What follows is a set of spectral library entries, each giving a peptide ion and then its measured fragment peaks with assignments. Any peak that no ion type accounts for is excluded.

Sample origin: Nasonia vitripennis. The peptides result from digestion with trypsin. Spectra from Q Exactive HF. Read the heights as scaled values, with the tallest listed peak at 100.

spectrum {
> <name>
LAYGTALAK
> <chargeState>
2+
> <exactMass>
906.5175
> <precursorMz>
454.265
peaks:
74.061/4 (imm. T)
84.081/16 (imm. K-NH3)
86.097/100 (imm. L/I)
129.102/25 (y1-H2O)
130.086/8 (y1-NH3)
136.076/38 (imm. Y)
147.113/15 (y1)
157.133/38 (a2)
159.076/2 (int(GT))
185.128/18 (b2)
193.097/3 (int(YG-CO))
200.140/2 (y2-H2O)
201.123/7 (y2-NH3)
218.150/6 (y2)
221.092/2 (int(YG))
331.231/4 (y3)
402.270/2 (y4)
503.318/3 (y5)
560.343/12 (y6)
723.401/15 (y7)
794.429/5 (y8)
}
Match probability: 0.99

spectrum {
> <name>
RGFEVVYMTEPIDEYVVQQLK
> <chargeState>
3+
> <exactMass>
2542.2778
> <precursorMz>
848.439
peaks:
183.149/47 (int(PI-CO))
211.144/22 (int(PI))
249.123/9 (int(FE-CO))
260.196/9 (y2)
277.117/9 (int(FE))
326.172/21 (int(PID))
388.254/11 (y3)
499.287/9 (y4-NH3)
516.316/22 (y4)
533.262/14 (b9-H2O++)
542.272/9 (b9++)
589.311/19 (b5)
597.782/8 (b10-H2O++)
615.383/36 (y5)
666.362/22 (y11++)
688.377/73 (b6)
714.457/25 (y6)
717.351/15 (int(PIDEYV))
851.439/67 (b7)
877.520/24 (y7)
982.481/34 (b8)
1006.570/19 (y8)
1065.522/27 (b9-H2O)
1066.510/20 (b9-NH3)
1083.533/18 (b9)
1121.583/57 (y9)
1184.578/22 (a10)
1212.574/100 (b10)
1234.672/13 (y10)
1331.721/66 (y11)
}
Match probability: 0.90

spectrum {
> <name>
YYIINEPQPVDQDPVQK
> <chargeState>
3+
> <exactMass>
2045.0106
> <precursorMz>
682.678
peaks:
147.112/24 (y1)
258.142/13 (y2-NH3)
299.138/50 (a2)
327.133/47 (b2)
357.175/12 (int(INE))
440.215/36 (b3)
471.293/74 (y4)
513.265/39 (y9++)
555.240/23 (int(PVDQD))
714.381/16 (y6)
779.365/13 (b6-NH3)
796.388/30 (b6)
829.403/55 (y7)
928.479/13 (y8)
1025.525/100 (y9)
}
Match probability: 0.99

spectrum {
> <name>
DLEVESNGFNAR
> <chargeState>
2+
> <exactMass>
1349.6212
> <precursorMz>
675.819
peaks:
102.055/23 (imm. E)
120.081/45 (imm. F)
175.119/31 (y1)
201.123/100 (a2)
229.118/64 (b2)
358.161/56 (b3)
564.294/15 (y5)
678.331/13 (y6)
765.363/49 (y7)
894.404/64 (y8)
993.474/43 (y9)
1122.511/30 (y10)
}
Match probability: 0.99

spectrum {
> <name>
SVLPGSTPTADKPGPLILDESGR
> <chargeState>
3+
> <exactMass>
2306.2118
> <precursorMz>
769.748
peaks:
159.113/33 (a2)
175.119/12 (y1)
185.164/18 (int(VL-CO))
187.108/65 (b2)
199.180/8 (int(LI-CO))
213.159/7 (int(VL))
224.103/4 (int(PGS-H2O))
227.176/4 (int(LI))
242.112/8 (int(PGS))
300.190/10 (b3)
315.165/6 (int(ADK))
319.172/6 (y3)
343.161/19 (int(PGST))
385.170/8 (int(PTAD))
448.215/13 (y4)
513.265/15 (int(PTADK))
563.240/4 (y5)
577.309/10 (y11++)
641.357/9 (y12++)
670.016/56 (y20+++)
676.324/15 (y6)
707.706/17 (y21+++)
789.416/5 (y7)
833.444/83 (y16++)
883.959/13 (y17++)
927.486/13 (y18++)
955.994/23 (y19++)
995.506/6 (y20-H2O++)
1004.521/100 (y20++)
1056.564/7 (y10)
1061.061/4 (y21++)
1061.560/7 (y21++ isotope)
1153.621/50 (y11)
}
Match probability: 0.99

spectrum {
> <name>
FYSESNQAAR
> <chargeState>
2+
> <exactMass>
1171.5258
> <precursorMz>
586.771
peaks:
120.081/62 (imm. F)
136.076/62 (imm. Y)
175.119/13 (y1)
189.087/2 (int(SE-CO))
217.081/4 (int(SE))
246.156/2 (y2)
283.143/70 (a2)
311.138/14 (b2)
317.192/5 (y3)
370.175/2 (a3)
422.696/6 (y8-H2O++)
445.249/2 (y4)
559.298/7 (y5)
646.327/23 (y6)
775.365/15 (y7)
844.386/5 (y8-H2O)
862.400/100 (y8)
1025.467/10 (y9)
}
Match probability: 0.99